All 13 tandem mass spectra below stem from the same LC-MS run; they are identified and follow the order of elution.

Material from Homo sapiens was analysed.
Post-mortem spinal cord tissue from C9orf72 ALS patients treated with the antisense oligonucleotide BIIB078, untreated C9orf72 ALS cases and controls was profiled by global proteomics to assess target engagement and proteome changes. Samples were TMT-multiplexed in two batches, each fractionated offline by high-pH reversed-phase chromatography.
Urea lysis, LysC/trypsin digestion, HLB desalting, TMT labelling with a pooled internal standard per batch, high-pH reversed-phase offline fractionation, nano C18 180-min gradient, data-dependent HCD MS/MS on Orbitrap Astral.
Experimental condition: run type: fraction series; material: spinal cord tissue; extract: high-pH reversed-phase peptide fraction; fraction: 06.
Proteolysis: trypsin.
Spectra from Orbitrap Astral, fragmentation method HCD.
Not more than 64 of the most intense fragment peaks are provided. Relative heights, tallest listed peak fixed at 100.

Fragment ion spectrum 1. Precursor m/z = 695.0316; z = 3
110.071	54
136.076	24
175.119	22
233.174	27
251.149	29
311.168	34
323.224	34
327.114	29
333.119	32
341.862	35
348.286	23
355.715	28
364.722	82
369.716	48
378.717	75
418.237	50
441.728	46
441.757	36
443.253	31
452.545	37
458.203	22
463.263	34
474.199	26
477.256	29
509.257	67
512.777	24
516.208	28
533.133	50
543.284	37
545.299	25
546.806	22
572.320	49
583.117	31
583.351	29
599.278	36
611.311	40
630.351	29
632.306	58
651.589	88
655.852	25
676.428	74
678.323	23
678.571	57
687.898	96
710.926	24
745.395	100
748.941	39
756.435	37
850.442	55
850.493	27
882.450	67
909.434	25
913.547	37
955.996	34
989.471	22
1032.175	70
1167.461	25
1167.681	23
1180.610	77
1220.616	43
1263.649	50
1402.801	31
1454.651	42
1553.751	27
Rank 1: (+304.21)-LNSHM(+15.99)NALHLGSQANR (prob. 90%)
Bond coverage: 7 of 15
Measured neutral mass: 2082.073 Da
Residues whose order the peaks leave open: L1-H4, A7-L8, G11-N15
Assigned peaks:
| m/z | ion |
|---|---|
| 110.071 | Imm-H |
| 175.119 | y1 |
| 333.119 | int. M(+15.99)NA |
| 369.716 | b4-H2O++ |
| 378.717 | b4++ |
| 441.728 | y8++ |
| 509.257 | b6++ |
| 632.306 | y6 |
| 745.395 | y7 |
| 756.435 | b4 |
| 882.450 | y8 |
| 1180.610 | y11 |
| 1263.649 | y12-CH4SO |

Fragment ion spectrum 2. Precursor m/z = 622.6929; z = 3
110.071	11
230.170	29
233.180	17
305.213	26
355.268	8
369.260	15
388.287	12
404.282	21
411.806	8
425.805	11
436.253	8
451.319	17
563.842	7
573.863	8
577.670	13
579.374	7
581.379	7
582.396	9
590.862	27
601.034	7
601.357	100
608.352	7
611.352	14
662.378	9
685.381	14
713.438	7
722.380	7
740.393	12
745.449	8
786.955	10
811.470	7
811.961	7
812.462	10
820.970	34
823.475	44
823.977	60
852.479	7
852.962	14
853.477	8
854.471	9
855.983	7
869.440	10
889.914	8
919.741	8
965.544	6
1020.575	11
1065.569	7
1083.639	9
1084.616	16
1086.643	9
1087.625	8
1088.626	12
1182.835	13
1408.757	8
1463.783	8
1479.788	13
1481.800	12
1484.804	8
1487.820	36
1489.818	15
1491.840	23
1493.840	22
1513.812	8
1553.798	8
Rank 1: (+304.21)-K(+304.21)LM(+15.99)EEC(+57.02)K(+304.21) (prob. 90%)
Bond coverage: 6 of 6
Measured neutral mass: 1865.057 Da
Residues whose order the peaks leave open: none
Assigned peaks:
| m/z | ion |
|---|---|
| 305.213 | intact tag |
| 369.260 | b1++ |
| 425.805 | b2++ |
| 451.319 | y1 |
| 563.842 | b4++ |
| 601.357 | precursor-CH4SO+++ |
| 611.352 | y2 |
| 722.380 | y3-H2O |
| 740.393 | y3 |
| 869.440 | y4 |

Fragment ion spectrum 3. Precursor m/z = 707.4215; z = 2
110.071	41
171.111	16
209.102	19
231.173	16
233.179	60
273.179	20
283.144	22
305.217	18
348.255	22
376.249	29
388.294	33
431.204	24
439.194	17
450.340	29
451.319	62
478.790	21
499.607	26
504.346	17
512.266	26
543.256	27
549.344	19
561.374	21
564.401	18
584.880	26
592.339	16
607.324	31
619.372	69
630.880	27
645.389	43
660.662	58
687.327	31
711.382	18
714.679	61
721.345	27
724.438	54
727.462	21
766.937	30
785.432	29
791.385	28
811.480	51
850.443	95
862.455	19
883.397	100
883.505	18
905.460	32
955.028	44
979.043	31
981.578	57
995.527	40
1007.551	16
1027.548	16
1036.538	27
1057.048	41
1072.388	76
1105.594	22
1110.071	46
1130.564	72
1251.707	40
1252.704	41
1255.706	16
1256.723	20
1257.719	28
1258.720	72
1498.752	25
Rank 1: (+304.21)-AGVSAC(+57.02)IK(+304.21) (prob. 98%)
Bond coverage: 6 of 7
Measured neutral mass: 1412.828 Da
Residues whose order the peaks leave open: V3-S4
Assigned peaks:
| m/z | ion |
|---|---|
| 348.255 | a1 |
| 376.249 | b1 |
| 451.319 | y1 |
| 504.346 | a3 |
| 564.401 | y2 |
| 619.372 | b4 |
| 724.438 | y3 |
| 850.443 | b6 |
| 981.578 | y6 |

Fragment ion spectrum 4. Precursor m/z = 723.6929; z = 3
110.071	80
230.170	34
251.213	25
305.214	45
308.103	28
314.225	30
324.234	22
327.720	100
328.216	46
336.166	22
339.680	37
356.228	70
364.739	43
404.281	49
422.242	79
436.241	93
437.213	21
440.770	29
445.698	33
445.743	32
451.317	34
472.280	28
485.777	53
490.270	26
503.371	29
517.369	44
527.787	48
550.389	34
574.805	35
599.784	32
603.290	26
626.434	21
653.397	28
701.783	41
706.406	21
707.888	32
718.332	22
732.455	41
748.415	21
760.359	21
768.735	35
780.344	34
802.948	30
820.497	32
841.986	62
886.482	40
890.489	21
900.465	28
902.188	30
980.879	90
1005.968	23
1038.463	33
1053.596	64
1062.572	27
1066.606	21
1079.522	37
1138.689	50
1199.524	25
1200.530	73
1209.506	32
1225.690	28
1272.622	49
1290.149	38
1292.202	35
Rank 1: (+304.21)-VLHGC(+57.02)VYGAQC(+57.02)FSNPR (prob. 90%)
Bond coverage: 7 of 15
Measured neutral mass: 2168.057 Da
Residues whose order the peaks leave open: Y7-Q10, C11-R16
Assigned peaks:
| m/z | ion |
|---|---|
| 110.071 | Imm-H |
| 305.214 | intact tag |
| 327.720 | b3++ |
| 356.228 | b4++ |
| 404.281 | b1 |
| 436.241 | b5++ |
| 445.698 | y7-H2O++ |
| 485.777 | b6++ |
| 517.369 | b2 |
| 603.290 | y5-NH3 |
| 626.434 | a3 |
| 780.344 | y6 |
| 1199.524 | y10 |

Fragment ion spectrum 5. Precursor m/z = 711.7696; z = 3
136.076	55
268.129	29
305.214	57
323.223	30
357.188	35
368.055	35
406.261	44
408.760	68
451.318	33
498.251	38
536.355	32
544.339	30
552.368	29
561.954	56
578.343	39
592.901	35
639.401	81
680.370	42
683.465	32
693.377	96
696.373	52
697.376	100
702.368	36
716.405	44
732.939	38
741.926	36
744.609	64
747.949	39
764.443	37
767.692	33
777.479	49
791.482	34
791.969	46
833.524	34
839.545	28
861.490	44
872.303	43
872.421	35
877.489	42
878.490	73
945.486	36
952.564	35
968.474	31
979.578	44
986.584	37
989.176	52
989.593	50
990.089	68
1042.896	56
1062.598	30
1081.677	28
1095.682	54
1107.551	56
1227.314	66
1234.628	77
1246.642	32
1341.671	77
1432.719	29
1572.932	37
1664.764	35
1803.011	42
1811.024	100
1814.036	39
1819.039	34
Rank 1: (+304.21)-TTELEALK(+304.21)STK(+304.21) (prob. 90%)
Bond coverage: 7 of 10
Measured neutral mass: 2132.287 Da
Residues whose order the peaks leave open: T2-E5
Assigned peaks:
| m/z | ion |
|---|---|
| 305.214 | intact tag |
| 406.261 | b1 |
| 451.318 | y1 |
| 536.355 | y4++ |
| 552.368 | y2 |
| 592.901 | y5++ |
| 639.401 | y3 |
| 747.949 | b8++ |
| 791.482 | b9++ |
| 878.490 | b5 |
| 1062.598 | b7 |

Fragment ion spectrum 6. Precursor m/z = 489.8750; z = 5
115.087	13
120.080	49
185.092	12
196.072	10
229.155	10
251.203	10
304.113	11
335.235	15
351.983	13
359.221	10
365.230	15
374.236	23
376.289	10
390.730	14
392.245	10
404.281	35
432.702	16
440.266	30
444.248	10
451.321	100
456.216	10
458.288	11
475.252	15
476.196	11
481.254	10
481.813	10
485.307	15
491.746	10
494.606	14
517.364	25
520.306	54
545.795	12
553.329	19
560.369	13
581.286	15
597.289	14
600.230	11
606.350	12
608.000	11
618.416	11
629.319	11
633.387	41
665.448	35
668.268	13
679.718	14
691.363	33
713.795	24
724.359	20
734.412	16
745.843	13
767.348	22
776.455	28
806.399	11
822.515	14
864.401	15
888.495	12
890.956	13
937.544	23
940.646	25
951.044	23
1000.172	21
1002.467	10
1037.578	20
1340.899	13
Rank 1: (+304.21)-SQIFSTASDNQPTVTIK(+304.21) (prob. 90%)
Bond coverage: 6 of 16
Measured neutral mass: 2444.339 Da
Residues whose order the peaks leave open: F4-Q11, P12-V14, T15-I16
Assigned peaks:
| m/z | ion |
|---|---|
| 120.080 | Imm-F |
| 392.245 | b1 |
| 451.321 | y1 |
| 481.813 | y6++ |
| 520.306 | b2 |
| 633.387 | b3 |
| 665.448 | y3 |

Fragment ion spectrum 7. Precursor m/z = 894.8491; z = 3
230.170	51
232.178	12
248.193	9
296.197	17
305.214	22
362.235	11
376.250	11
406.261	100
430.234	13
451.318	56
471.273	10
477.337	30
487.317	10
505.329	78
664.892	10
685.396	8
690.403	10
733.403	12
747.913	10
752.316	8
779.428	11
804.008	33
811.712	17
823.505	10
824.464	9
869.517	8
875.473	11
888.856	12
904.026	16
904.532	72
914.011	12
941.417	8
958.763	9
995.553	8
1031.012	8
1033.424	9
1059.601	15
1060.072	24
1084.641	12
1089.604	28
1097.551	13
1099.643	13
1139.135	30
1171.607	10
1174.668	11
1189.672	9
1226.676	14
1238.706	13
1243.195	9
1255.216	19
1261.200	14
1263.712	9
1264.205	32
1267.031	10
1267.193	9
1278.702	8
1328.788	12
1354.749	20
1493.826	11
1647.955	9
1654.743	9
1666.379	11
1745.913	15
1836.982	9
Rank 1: (+304.21)-TVPTGDLALRPGTVSGYEIK(+304.21) (prob. 99%)
Bond coverage: 10 of 19
Measured neutral mass: 2681.525 Da
Residues whose order the peaks leave open: P3-D6, L7-A8, L9-R10, P11-T13, V14-G16
Assigned peaks:
| m/z | ion |
|---|---|
| 305.214 | intact tag |
| 406.261 | b1 |
| 451.318 | y1 |
| 477.337 | a2 |
| 487.317 | b2-H2O |
| 505.329 | b2 |
| 664.892 | b10++ |
| 875.473 | b6 |
| 888.856 | precursor-H2O+++ |
| 904.532 | y14++ |
| 914.011 | b16++ |
| 995.553 | b17++ |
| 1059.601 | b8 |
| 1060.072 | b18++ |
| 1089.604 | y18++ |
| 1099.643 | y7 |
| 1139.135 | y19++ |
| 1328.788 | b10 |
| 1354.749 | y10 |
| 1493.826 | y11-NH3 |

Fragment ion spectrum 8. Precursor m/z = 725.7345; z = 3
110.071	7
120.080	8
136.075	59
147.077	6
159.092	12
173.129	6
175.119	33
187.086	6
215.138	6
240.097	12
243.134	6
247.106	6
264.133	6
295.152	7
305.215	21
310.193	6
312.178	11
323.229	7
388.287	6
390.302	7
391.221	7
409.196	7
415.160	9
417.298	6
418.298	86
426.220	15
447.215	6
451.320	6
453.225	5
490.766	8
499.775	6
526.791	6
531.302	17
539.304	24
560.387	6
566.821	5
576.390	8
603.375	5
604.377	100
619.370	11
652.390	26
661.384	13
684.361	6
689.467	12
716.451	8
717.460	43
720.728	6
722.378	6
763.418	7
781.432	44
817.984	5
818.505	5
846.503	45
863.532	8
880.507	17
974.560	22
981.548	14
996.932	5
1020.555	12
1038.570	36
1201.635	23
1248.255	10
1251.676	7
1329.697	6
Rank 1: (+304.21)-LWIEQYGTVEILNHR (prob. 99%)
Bond coverage: 14 of 14
Measured neutral mass: 2174.182 Da
Residues whose order the peaks leave open: none
Assigned peaks:
| m/z | ion |
|---|---|
| 110.071 | Imm-H |
| 136.075 | Imm-Y |
| 159.092 | Imm-W |
| 175.119 | y1 |
| 215.138 | int. IE-CO |
| 243.134 | int. IE |
| 295.152 | y2-NH3 |
| 305.215 | intact tag |
| 312.178 | y2 |
| 390.302 | a1 |
| 391.221 | y6++ |
| 409.196 | y3-NH3 |
| 418.298 | b1 |
| 426.220 | y3 |
| 539.304 | y4 |
| 576.390 | a2 |
| 604.377 | b2 |
| 652.390 | y5 |
| 689.467 | a3 |
| 717.460 | b3 |
| 763.418 | y6-H2O |
| 781.432 | y6 |
| 818.505 | a4 |
| 846.503 | b4 |
| 880.507 | y7 |
| 974.560 | b5 |
| 981.548 | y8 |
| 1020.555 | y9-H2O |
| 1038.570 | y9 |
| 1201.635 | y10 |
| 1329.697 | y11 |

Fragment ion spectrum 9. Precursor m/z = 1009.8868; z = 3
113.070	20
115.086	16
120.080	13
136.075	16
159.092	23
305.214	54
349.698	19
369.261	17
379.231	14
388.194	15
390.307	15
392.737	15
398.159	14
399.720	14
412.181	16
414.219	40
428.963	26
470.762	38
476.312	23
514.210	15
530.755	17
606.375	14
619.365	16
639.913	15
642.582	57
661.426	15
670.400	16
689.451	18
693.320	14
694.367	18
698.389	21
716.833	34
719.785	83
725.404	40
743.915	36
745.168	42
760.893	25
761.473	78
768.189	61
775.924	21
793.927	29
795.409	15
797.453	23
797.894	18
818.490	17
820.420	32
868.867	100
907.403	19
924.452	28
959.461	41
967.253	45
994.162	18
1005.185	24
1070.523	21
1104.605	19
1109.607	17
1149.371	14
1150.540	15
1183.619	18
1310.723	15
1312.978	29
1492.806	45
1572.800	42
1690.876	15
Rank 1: (+304.21)-ANHAELILANPSPVLIYQISSSETR (prob. 90%)
Bond coverage: 6 of 24
Measured neutral mass: 3026.639 Da
Residues whose order the peaks leave open: A1-A4, I7-A9, N10-S12, P13-I16, Y17-R25
Assigned peaks:
| m/z | ion |
|---|---|
| 136.075 | Imm-Y |
| 305.214 | intact tag |
| 349.698 | b4++ |
| 414.219 | b5++ |
| 470.762 | b6++ |
| 619.365 | b9++ |
| 670.400 | a4 |
| 698.389 | b4 |
| 1070.523 | y9 |
| 1492.806 | y13 |

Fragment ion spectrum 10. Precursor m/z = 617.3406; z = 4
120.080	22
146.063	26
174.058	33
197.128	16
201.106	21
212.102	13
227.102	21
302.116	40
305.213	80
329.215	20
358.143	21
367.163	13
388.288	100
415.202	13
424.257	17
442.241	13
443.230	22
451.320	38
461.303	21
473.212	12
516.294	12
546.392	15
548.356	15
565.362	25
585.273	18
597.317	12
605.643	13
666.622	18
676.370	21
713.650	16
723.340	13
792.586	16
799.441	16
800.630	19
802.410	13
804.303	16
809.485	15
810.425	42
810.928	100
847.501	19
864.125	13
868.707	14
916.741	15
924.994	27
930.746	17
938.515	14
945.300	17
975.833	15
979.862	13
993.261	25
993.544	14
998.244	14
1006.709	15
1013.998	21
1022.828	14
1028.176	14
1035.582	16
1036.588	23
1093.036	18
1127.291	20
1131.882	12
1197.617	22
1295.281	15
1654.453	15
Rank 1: (+42.01)-MQLK(+304.21)PMEINPEMLNK(+304.21) (prob. 99%)
Bond coverage: 8 of 14
Measured neutral mass: 2465.333 Da
Residues whose order the peaks leave open: P5-N9, P10-E11, M12-L13
Assigned peaks:
| m/z | ion |
|---|---|
| 146.063 | a1 |
| 174.058 | b1 |
| 302.116 | b2 |
| 305.213 | intact tag |
| 358.143 | int. PME |
| 415.202 | b3 |
| 424.257 | b4++ |
| 451.320 | y1 |
| 565.362 | y2 |
| 585.273 | int. PMEIN |
| 809.485 | y4 |
| 810.425 | y11++ |
| 847.501 | b4 |
| 1035.582 | y6 |

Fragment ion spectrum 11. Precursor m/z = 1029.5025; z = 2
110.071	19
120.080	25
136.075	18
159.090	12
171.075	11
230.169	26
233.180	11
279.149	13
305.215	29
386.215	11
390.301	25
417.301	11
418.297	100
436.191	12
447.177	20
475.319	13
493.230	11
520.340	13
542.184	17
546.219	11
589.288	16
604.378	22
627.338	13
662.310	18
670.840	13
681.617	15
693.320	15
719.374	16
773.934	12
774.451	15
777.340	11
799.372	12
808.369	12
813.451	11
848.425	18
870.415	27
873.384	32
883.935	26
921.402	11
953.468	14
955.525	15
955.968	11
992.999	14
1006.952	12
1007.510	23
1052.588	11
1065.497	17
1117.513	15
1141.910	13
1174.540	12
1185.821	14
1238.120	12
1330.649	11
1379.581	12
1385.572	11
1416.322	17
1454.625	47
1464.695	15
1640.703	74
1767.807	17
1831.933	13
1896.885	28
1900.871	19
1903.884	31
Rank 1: (+304.21)-IWTSYTEYVFC(+57.02)RE (prob. 90%)
Bond coverage: 5 of 12
Measured neutral mass: 2056.990 Da
Residues whose order the peaks leave open: T3-Y5, T6-E7, Y8-R12
Assigned peaks:
| m/z | ion |
|---|---|
| 120.080 | Imm-F |
| 136.075 | Imm-Y |
| 159.090 | Imm-W |
| 305.215 | intact tag |
| 390.301 | a1 |
| 418.297 | b1 |
| 493.230 | int. TEYV |
| 604.378 | b2 |
| 774.451 | b4-H2O |
| 873.384 | y6 |
| 955.525 | b5 |
| 955.968 | b12++ |
| 1330.649 | b8-H2O |
| 1454.625 | y11 |
| 1640.703 | y12 |

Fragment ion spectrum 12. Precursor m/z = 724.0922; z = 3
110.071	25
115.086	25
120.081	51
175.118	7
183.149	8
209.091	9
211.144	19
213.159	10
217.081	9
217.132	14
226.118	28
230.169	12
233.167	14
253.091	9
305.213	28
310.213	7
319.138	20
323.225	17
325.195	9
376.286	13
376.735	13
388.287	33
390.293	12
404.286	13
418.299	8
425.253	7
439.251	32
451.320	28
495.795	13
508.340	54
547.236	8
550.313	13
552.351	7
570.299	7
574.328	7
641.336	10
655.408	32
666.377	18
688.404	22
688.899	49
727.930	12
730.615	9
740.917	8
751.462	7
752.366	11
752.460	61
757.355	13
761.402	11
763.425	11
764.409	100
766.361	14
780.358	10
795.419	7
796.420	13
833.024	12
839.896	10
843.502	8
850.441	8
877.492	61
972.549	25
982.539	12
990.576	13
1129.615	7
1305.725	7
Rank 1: (+304.21)-TGSVDIIVTDLPFGK(+304.21) (prob. 99%)
Bond coverage: 9 of 14
Measured neutral mass: 2169.255 Da
Residues whose order the peaks leave open: T1-S3, V4-D5, V8-D10
Assigned peaks:
| m/z | ion |
|---|---|
| 120.081 | Imm-F |
| 305.213 | intact tag |
| 376.735 | y4++ |
| 451.320 | y1 |
| 508.340 | y2 |
| 550.313 | b3 |
| 655.408 | y3 |
| 752.460 | y4 |
| 764.409 | b5 |
| 877.492 | b6 |
| 990.576 | b7 |
| 1305.725 | b10 |

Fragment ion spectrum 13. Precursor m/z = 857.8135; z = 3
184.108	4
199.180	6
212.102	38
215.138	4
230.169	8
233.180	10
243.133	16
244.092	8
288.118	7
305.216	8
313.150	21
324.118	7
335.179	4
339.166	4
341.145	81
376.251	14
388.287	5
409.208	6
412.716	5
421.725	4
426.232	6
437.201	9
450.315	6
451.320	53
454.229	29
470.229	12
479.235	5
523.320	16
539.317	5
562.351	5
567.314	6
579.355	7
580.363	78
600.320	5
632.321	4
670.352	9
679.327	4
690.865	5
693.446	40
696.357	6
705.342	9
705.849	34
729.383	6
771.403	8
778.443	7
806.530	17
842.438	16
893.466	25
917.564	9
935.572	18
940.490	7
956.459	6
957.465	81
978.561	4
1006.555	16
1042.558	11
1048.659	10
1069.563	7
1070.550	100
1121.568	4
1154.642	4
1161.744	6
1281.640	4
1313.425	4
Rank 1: (+304.21)-AFM(+15.99)TADLPNELIELLEK(+304.21) (prob. 99%)
Bond coverage: 15 of 16
Measured neutral mass: 2570.419 Da
Residues whose order the peaks leave open: P8-N9
Assigned peaks:
| m/z | ion |
|---|---|
| 184.108 | int. PN-CO |
| 212.102 | int. PN |
| 215.138 | int. EL-CO |
| 243.133 | int. EL |
| 244.092 | int. NE |
| 288.118 | int. TAD |
| 305.216 | intact tag |
| 341.145 | int. PNE |
| 376.251 | b1 |
| 451.320 | y1 |
| 454.229 | int. LPNE |
| 523.320 | b2 |
| 562.351 | y2-H2O |
| 567.314 | int. PNELI |
| 580.363 | y2 |
| 670.352 | b3 |
| 693.446 | y3 |
| 696.357 | int. PNELIE |
| 771.403 | b4 |
| 778.443 | b5-CH4SO |
| 806.530 | y4 |
| 842.438 | b5 |
| 893.466 | b6-CH4SO |
| 917.564 | y5-H2O |
| 935.572 | y5 |
| 957.465 | b6 |
| 1006.555 | b7-CH4SO |
| 1042.558 | a7 |
| 1048.659 | y6 |
| 1070.550 | b7 |
| 1161.744 | y7 |
| 1281.640 | b9 |